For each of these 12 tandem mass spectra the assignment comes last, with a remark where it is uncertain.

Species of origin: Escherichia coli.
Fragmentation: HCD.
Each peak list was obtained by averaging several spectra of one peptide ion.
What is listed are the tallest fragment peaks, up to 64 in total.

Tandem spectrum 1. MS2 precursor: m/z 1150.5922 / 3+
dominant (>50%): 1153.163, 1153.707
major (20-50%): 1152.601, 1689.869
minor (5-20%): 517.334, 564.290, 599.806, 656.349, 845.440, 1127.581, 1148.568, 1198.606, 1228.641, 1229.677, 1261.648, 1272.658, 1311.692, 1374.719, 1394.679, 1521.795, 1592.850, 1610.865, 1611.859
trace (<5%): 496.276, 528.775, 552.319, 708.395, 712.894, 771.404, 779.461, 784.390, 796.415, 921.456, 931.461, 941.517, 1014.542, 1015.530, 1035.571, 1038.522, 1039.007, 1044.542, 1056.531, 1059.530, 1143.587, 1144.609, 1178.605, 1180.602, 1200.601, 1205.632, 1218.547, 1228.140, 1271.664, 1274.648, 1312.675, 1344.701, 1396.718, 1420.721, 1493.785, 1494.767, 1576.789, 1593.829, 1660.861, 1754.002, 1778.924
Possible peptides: {"TPLSELLSHVGQAPC(cam)AVPVVDEDQQYVGIISK": 0.60}
What each peak is:
ion	m/z
y5	517.334
y7	779.461
y15^2+	845.440
y9	1035.571
p-H2O^3+	1144.609
y22-NH3^2+	1178.605
y23-NH3^2+	1228.140
y23-NH3^2+ iso1	1228.641
y11-H2O	1261.648
y12	1394.679
y26-NH3^2+	1396.718
y13	1493.785
y13 iso1	1494.767
y14	1592.850
y14 iso1	1593.829
y15	1689.869

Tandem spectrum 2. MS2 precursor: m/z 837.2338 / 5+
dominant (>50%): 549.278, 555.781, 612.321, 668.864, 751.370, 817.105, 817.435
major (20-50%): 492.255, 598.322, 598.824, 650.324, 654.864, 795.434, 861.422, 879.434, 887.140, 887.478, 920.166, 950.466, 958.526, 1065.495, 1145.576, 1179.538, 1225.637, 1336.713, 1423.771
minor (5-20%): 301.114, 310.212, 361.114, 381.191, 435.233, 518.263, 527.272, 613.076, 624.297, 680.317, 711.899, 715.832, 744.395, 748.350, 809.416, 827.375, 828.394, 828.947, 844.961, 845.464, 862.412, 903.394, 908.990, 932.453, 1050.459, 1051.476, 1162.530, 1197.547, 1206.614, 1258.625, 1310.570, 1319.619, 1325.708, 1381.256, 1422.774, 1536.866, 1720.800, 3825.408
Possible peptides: {"TTDRELLSHGLLPGVVQVPHN(deam)GQPIVLMNDAQTTGGYPR": 0.99}
Share of listed intensity explained: 66%
Backbone bonds with an ion: 20 of 38
What each peak is:
ion	m/z
N(deam)GQ internal	301.114
PIV internal	310.212
MND internal	361.114
y3	435.233
y4	492.255
b9-H2O^2+	518.263
b9^2+	527.272
y5	549.278
b10^2+	555.781
b11^2+	612.321
y6	650.324
b12^2+	668.864
y7	751.370
b15^2+	795.434
y15-H2O^2+	809.416
b23^3+	817.435
b16^2+	844.961
b16^2+ iso1	845.464
y8-H2O	861.422
y8-NH3	862.412
y8	879.434
b25^3+	887.478
b17^2+	908.990
y9-H2O	932.453
y9	950.466
b18^2+	958.526
y10	1065.495
y11	1179.538
b11-NH3	1206.614
b23^2+	1225.637
y12	1310.570
b12	1336.713

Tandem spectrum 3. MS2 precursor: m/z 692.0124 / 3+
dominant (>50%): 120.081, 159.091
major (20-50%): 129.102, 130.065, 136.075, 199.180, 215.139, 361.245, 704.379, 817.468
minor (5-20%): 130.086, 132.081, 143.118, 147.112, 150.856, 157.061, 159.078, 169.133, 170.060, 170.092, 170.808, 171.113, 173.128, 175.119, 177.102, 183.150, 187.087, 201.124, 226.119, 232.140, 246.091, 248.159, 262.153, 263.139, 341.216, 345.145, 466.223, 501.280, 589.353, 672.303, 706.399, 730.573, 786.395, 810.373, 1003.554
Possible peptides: {"TGPLN(deam)ESELEWLDDILTK": 0.90}
Share of listed intensity explained: 40%
Backbone bonds with an ion: 8 of 17
What each peak is:
ion	m/z
y1-H2O	129.102
y1-NH3	130.086
y1	147.112
b2	159.078
W immonium	159.091
y2	248.159
y3	361.245
b5-H2O	466.223
y5	589.353
y6	704.379
y7	817.468
y8	1003.554

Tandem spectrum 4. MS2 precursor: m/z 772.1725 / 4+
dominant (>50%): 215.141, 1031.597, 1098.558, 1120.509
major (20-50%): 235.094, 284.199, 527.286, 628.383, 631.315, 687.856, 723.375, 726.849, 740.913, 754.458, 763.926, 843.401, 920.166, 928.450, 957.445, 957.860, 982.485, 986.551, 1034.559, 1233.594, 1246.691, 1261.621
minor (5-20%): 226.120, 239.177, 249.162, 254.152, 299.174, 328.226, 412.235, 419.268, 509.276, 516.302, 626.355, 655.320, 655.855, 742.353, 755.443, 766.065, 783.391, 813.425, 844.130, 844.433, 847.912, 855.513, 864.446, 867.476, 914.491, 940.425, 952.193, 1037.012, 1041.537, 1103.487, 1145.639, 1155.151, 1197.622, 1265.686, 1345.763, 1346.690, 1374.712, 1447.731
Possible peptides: {"TLLSAAGYGPQKPLKLTLLYNTSENHQK": 0.90}
Share of listed intensity explained: 28%
Backbone bonds with an ion: 13 of 27
What each peak is:
ion	m/z
b2	215.141
b3	328.226
y3	412.235
y5	655.320
y6	742.353
y7	843.401
y23^3+	867.476
y25^3+	920.166
y8-NH3	940.425
y8	957.445
y26^3+	957.860
b11-H2O	1041.537
y9-NH3	1103.487
y9	1120.509
y20^2+	1155.151
y10	1233.594
y11	1346.690
y12	1447.731

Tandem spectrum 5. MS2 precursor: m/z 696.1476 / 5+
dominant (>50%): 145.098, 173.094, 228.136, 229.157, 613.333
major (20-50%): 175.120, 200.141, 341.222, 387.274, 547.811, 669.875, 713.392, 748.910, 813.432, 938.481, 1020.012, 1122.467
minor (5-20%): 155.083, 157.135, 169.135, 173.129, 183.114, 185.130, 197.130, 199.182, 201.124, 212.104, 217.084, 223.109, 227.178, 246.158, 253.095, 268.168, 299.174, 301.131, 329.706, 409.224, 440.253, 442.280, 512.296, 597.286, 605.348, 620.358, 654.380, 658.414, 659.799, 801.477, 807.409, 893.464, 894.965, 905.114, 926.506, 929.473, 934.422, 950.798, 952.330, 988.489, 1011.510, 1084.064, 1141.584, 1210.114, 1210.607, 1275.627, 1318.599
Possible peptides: {"TALN(deam)IIHYMHDKYSYEASLMALHDRDVIR": 0.99}
Share of listed intensity explained: 66%
Backbone bonds with an ion: 21 of 28
What each peak is:
ion	m/z
a2	145.098
b2-H2O	155.083
AL-CO internal	157.135
b2	173.094
SL-CO internal	173.129
y1	175.120
SL-H2O internal	183.114
AL internal	185.130
II-CO internal	199.182
SL internal	201.124
II internal	227.178
HD internal	253.095
b3-H2O	268.168
HY internal	301.131
y5^2+	329.706
y3	387.274
y10^3+	409.224
y8^2+	512.296
y9^2+	547.811
y10^2+	613.333
y11^2+	669.875
y12^2+	713.392
y13^2+	748.910
y14^2+	813.432
y7-NH3	893.464
y15^2+	894.965
y22^3+	905.114
y16-H2O^2+	929.473
y16^2+	938.481
y23^3+	950.798
y24^3+	988.489
y17^2+	1020.012
y18^2+	1084.064
y19^2+	1141.584
y20^2+	1210.114
y20^2+ iso1	1210.607
y21^2+	1275.627

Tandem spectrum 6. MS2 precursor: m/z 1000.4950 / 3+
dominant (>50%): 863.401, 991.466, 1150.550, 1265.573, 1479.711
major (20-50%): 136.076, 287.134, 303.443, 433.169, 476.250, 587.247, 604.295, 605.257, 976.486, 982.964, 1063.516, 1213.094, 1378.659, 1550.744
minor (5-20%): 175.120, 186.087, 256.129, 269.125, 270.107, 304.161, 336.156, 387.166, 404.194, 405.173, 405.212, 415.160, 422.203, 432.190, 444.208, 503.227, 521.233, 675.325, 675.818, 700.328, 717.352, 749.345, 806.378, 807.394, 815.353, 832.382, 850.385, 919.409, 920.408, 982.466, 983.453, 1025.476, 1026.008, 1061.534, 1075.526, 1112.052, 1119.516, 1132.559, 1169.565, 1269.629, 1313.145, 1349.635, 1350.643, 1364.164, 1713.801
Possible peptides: {"SSVTSLSDTAATRIPYPTESQNYNLGAR": 0.90}
Share of listed intensity explained: 18%
Backbone bonds with an ion: 10 of 27
What each peak is:
ion	m/z
Y immonium	136.076
y1	175.120
b3-H2O	256.129
b5-H2O	444.208
y9-NH3^2+	503.227
y12^2+	675.325
y12^2+ iso1	675.818
y7	807.394
y18^2+	1026.008
y19^2+	1061.534
y20^2+	1112.052
y21^2+	1169.565
y22^2+	1213.094
y23^2+	1269.629
y24^2+	1313.145
y12	1349.635
y12 iso1	1350.643

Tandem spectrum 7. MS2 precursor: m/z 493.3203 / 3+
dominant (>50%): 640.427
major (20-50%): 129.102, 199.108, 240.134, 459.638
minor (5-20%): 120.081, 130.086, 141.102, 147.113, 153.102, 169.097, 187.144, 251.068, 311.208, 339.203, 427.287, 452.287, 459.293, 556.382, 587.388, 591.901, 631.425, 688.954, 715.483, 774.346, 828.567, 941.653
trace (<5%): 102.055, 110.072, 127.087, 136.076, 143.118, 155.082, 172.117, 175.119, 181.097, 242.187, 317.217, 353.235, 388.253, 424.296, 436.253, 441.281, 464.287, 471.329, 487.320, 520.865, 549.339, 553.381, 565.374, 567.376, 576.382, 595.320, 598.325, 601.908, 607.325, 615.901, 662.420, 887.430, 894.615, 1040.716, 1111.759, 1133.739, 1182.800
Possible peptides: {"TPPAAVLLKKAAGIK": 0.99}
Share of listed intensity explained: 78%
Backbone bonds with an ion: 13 of 14
What each peak is:
ion	m/z
y1-H2O	129.102
y1-NH3	130.086
PA-CO internal	141.102
y1	147.113
PA internal	169.097
b2-H2O	181.097
b2	199.108
PAA internal	240.134
y2-H2O	242.187
y3	317.217
PAAV internal	339.203
y4	388.253
y13^3+	427.287
PPAAV internal	436.253
PAAVL internal	452.287
y5	459.293
y14^3+	459.638
y9^2+	471.329
p-H2O^3+	487.320
y10^2+	520.865
PPAAVL internal	549.339
y11^2+	556.382
PAAVLL internal	565.374
y6	587.388
y12^2+	591.901
y13^2+	640.427
y14^2+	688.954
y7	715.483
y8	828.567
y9	941.653
y10	1040.716
y11	1111.759
y12	1182.800

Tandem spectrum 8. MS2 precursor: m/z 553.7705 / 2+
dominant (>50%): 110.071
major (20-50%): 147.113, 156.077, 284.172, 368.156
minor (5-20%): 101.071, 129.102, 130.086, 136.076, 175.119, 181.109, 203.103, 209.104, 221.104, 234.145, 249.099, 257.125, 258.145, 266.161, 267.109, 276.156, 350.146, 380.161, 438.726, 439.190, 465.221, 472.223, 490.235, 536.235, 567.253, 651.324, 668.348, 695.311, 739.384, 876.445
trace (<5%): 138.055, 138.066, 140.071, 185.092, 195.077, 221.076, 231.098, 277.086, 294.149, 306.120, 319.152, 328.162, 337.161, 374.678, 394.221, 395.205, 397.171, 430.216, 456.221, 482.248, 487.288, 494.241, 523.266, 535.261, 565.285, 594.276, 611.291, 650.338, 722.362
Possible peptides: {"TEHAQQQHK": 0.99}
Share of listed intensity explained: 67%
Backbone bonds with an ion: 7 of 8
What each peak is:
ion	m/z
Q immonium	101.071
H immonium	110.071
y1-H2O	129.102
y1-NH3	130.086
y1	147.113
HA-CO internal	181.109
a2	203.103
HA internal	209.104
b2	231.098
EH-H2O internal	249.099
QQ internal	257.125
y2-H2O	266.161
EH internal	267.109
y2	284.172
AQQ internal	328.162
HAQ internal	337.161
b3-H2O	350.146
b3	368.156
y3-H2O	394.221
y3-NH3	395.205
y7-NH3^2+	430.216
y7^2+	438.726
b4	439.190
AQQQ internal	456.221
HAQQ internal	465.221
y8-H2O^2+	494.241
y4-NH3	523.266
b5	567.253
y5-NH3	651.324
y5	668.348
b6	695.311
y6-NH3	722.362
y6	739.384
y7	876.445

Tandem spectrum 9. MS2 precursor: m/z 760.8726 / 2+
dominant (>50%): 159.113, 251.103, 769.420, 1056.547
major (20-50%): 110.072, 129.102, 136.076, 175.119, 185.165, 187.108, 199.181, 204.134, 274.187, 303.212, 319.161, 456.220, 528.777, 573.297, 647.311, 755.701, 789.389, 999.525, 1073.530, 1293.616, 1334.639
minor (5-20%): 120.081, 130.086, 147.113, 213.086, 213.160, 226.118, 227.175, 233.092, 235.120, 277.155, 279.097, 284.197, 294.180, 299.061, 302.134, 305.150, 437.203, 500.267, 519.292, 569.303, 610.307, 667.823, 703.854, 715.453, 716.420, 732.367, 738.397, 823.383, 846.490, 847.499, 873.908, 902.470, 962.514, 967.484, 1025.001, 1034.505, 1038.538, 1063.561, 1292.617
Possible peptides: {"SVN(deam)YGPLGYIHN(deam)GK": 0.99}
Share of listed intensity explained: 46%
Backbone bonds with an ion: 10 of 13
What each peak is:
ion	m/z
H immonium	110.072
y1-H2O	129.102
y1-NH3	130.086
Y immonium	136.076
y1	147.113
a2	159.113
b2	187.108
y2	204.134
N(deam)Y-CO internal	251.103
YI internal	277.155
N(deam)Y internal	279.097
b3	302.134
y3	319.161
y4	456.220
y9^2+	500.267
y10^2+	528.777
y5	569.303
y11^2+	610.307
y12^2+	667.823
y8	902.470
y9	999.525
y10	1056.547
y12	1334.639

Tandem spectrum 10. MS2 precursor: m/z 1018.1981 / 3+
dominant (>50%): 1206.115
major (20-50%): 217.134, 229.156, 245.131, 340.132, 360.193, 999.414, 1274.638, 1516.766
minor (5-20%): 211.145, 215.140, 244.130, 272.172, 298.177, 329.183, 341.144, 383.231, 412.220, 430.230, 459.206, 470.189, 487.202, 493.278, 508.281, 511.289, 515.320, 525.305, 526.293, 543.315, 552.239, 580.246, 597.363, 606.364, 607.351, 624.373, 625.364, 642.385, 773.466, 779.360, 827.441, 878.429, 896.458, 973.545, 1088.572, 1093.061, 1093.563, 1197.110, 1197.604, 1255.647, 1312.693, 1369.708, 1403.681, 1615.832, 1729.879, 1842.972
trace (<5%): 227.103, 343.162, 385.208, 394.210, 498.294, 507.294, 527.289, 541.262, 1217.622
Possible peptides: {"TTINLVPENEVLNVLEGEDAETNALRAK": 0.99}
Share of listed intensity explained: 58%
Backbone bonds with an ion: 14 of 27
What each peak is:
ion	m/z
TI internal	215.140
PE internal	227.103
b3-H2O	298.177
TIN internal	329.183
PEN internal	341.144
NEV internal	343.162
b4-H2O	412.220
b4	430.230
PENE internal	470.189
a5	515.320
b5-H2O	525.305
b5-NH3	526.293
b5-NH3 iso1	527.289
b5	543.315
b6-H2O	624.373
b6-NH3	625.364
b6	642.385
y7	773.466
y9	973.545
y10	1088.572
y20^2+	1093.061
b10-H2O	1093.563
y22-H2O^2+	1197.110
y22-NH3^2+	1197.604
y22^2+	1206.115
y11	1217.622
y23^2+	1255.647
y12	1274.638
y13	1403.681
y14	1516.766
y15	1615.832
y16	1729.879
y17	1842.972

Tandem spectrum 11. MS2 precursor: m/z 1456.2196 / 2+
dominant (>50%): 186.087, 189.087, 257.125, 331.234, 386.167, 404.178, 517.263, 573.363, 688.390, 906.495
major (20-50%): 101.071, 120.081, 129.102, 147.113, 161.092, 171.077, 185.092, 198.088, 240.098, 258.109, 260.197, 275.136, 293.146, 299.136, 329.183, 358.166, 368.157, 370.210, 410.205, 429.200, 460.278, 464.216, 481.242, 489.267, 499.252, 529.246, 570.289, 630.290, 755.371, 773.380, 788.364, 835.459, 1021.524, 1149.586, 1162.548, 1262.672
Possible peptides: {"STSQLGQAAPSFGGTTGTLQDAFDLEALK": 0.99}
Share of listed intensity explained: 75%
Backbone bonds with an ion: 15 of 28
What each peak is:
ion	m/z
Q immonium	101.071
F immonium	120.081
y1-H2O	129.102
y1	147.113
a2	161.092
b2-H2O	171.077
PS internal	185.092
GQ internal	186.087
b2	189.087
GQA internal	257.125
b3-H2O	258.109
y2	260.197
SQL internal	329.183
y3	331.234
DLE internal	358.166
LGQA internal	370.210
b4-H2O	386.167
b4	404.178
DLEA internal	429.200
y4	460.278
a5	489.267
b5-H2O	499.252
b5	517.263
y5	573.363
y6	688.390
b8-H2O	755.371
b8	773.380
y7	835.459
y8	906.495
y9	1021.524
y10	1149.586
y11	1262.672

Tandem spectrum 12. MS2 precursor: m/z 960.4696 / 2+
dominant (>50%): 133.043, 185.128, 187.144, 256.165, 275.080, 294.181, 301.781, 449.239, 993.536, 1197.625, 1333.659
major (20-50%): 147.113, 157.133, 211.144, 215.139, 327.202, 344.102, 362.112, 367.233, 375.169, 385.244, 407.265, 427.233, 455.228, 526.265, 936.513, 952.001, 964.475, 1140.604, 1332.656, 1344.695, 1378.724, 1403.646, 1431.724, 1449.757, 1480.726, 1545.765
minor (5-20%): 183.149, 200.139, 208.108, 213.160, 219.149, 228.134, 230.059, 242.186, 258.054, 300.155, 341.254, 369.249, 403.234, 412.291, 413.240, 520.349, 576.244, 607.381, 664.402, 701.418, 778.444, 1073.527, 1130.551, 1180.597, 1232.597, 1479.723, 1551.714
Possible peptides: {"TLC(cam)NSFGFGGTNGSLIFK": 0.99}
Share of listed intensity explained: 42%
Backbone bonds with an ion: 15 of 17
What each peak is:
ion	m/z
C(cam) immonium	133.043
y1	147.113
a2	187.144
b2	215.139
y2	294.181
C(cam)NS-H2O internal	344.102
C(cam)NS internal	362.112
b3	375.169
y3	407.265
y4	520.349
b5	576.244
y5	607.381
y6	664.402
y7	778.444
y9	936.513
y10	993.536
y11	1140.604
y12-NH3	1180.597
y12	1197.625
y13	1344.695
y14	1431.724
y15	1545.765